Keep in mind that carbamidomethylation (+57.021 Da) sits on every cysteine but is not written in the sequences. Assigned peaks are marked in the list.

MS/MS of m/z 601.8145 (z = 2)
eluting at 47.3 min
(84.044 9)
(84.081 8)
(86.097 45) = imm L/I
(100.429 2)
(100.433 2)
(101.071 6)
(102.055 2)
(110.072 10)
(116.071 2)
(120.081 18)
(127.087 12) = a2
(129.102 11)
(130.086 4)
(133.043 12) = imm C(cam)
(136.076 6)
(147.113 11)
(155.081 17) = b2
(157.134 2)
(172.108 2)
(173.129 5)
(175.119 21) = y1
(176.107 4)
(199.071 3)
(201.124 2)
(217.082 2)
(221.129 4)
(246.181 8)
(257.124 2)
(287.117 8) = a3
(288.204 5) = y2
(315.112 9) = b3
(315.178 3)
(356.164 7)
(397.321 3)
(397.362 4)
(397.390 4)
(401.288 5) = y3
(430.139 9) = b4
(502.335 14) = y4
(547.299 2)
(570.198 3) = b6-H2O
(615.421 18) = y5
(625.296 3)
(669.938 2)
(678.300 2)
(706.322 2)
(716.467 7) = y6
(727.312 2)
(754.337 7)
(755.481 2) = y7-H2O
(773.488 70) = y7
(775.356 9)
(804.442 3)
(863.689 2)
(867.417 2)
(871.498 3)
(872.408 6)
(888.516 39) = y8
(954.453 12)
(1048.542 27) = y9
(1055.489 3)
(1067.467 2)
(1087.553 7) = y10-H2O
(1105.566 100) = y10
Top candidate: PGCDGTLTLLR
ID confidence: confident
Modifications: only the fixed ones
Elemental formula: C50H87N15O17S
Error: +1.6 ppm
Precursor neutral mass: 1201.614 Da
Order not shown by the fragments: none

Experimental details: Taxonomy: Schistosoma mansoni. Conditions of this sample: material: esophageal fragment; time: adult, 45 days after mouse infection. Protease for the digest: trypsin.